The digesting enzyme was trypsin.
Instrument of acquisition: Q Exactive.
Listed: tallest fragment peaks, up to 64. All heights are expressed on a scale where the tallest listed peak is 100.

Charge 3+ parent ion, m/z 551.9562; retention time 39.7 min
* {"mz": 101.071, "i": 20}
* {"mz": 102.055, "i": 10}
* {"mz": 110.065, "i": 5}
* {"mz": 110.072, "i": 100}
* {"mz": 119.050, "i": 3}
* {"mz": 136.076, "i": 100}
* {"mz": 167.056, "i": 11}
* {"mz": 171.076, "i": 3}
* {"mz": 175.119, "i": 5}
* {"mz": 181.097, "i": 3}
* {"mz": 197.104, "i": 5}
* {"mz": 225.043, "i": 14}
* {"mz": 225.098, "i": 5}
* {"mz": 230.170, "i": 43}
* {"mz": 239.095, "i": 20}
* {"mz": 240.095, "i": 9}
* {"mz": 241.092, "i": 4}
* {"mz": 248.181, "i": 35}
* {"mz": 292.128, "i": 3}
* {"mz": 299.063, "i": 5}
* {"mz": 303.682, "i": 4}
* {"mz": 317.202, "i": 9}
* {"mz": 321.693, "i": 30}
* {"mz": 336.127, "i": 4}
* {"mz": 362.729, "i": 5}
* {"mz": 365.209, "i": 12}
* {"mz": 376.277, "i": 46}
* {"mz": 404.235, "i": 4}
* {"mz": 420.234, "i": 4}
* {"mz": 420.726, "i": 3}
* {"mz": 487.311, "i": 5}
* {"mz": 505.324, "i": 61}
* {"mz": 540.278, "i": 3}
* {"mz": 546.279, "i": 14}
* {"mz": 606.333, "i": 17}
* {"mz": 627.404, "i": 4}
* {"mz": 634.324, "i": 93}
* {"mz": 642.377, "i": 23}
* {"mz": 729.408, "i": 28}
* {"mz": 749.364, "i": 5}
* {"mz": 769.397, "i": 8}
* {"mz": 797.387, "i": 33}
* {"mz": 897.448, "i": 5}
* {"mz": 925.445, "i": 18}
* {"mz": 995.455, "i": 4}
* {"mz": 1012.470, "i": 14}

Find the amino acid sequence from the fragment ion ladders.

Precursor m/z 551.9562 at 3+ works out to 1652.847 Da neutral mass.

The y ladder begins at 19.018 (water plus a proton) and is read from the C-terminus:
y1 376.277: +357.259 = K(+229.16)
y3 642.377: +266.100 = possibly E + H (order not shown)
y4 729.408: +87.031 = S
End of the y ladder to MH+: 924.45 = a gap, left open

b ladder as read from the N-terminus, with a proton (1.007) as the base:
b1 317.202: +316.195 = S with the terminal +229.16
b2 404.235: +87.033 = S
b4 634.324: +230.089 = possibly E + T, or M + V (order not shown)
b5 797.387: +163.063 = Y
b6 925.445: +128.058 = Q
b7 1012.470: +87.025 = S
Difference between MH+ less water and the last b ion: 623.37 = a gap, left open

These singly charged ions give only part of the sequence: (tmt)-SS<gap 230.089>YQS<gap 266.100>K(tmt).

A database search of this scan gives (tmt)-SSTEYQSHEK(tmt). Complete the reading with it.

Gap 230.089 -> TE (230.090)
Gap 266.100 -> HE (266.102)
Whole peptide: calculated 1652.841 Da, measured 1652.847.

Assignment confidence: 0.99
Peak identities:
101.071 → imm Q
102.055 → imm E
110.072 → imm H
136.076 → imm Y
197.104 → internal SH-28
225.098 → internal SH
230.170 → whole tag
292.128 → internal YQ
317.202 → b1
321.693 → y3^2+
365.209 → y4^2+
376.277 → y1
404.235 → b2
420.234 → y5-18^2+
420.726 → y5-17^2+
487.311 → y2-18
546.279 → prec-17^3+
606.333 → a4
634.324 → b4
642.377 → y3
729.408 → y4
769.397 → a5
797.387 → b5
897.448 → a6
925.445 → b6
995.455 → b7-17
1012.470 → b7